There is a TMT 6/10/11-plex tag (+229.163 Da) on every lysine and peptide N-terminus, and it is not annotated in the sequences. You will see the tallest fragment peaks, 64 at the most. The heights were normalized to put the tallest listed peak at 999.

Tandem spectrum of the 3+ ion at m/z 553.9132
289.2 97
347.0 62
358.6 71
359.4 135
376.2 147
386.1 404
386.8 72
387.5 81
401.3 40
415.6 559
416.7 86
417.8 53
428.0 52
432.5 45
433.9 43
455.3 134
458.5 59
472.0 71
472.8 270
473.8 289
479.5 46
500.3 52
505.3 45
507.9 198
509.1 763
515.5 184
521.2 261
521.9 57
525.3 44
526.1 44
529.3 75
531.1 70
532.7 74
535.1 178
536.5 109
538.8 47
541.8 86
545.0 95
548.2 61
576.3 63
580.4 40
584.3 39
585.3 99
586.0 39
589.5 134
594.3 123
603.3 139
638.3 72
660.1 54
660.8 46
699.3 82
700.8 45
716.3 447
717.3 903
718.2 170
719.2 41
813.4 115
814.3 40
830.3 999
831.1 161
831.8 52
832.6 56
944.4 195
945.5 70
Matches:
* DEEGGINYS(ph)PGGR 0.50
* DEEGGINY(ph)SPGGR 0.45
The fragments leave the site open.
From protein: La-related protein Larp4B (Larp4B, Q9I7T7); Species: Drosophila melanogaster; Measured neutral mass: 1658.718 Da
Fragment ions for the leading candidate:
y3 +GGR	289.2
y4 +P	386.1
y6 +YS(ph)	716.3
y6^2	358.6
y7 +N	830.3
y10^2 +GGI	529.3
b3 +DEE	603.3
b5 +GG	717.3
b7 +IN	944.4
b7^2	472.8
y5-18	535.1
b5-18	699.3
y7^2 or b6^2	415.6
p-98^3	521.2
b5+i	718.2
b7+i	945.5

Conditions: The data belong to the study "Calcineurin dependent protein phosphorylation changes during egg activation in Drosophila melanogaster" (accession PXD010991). Taxon: Drosophila melanogaster. The sample: material: mature oocytes and activated unfertilized eggs (mixed in TMT set); extract: global proteome (high-pH reversed-phase fractions combined); mixed conditions: control and calcineurin-perturbed germline, oocyte and activated egg. Digestion of the proteins employed trypsin. Spectra were acquired on Orbitrap Fusion. Fragment tolerance: 0.5 m/z.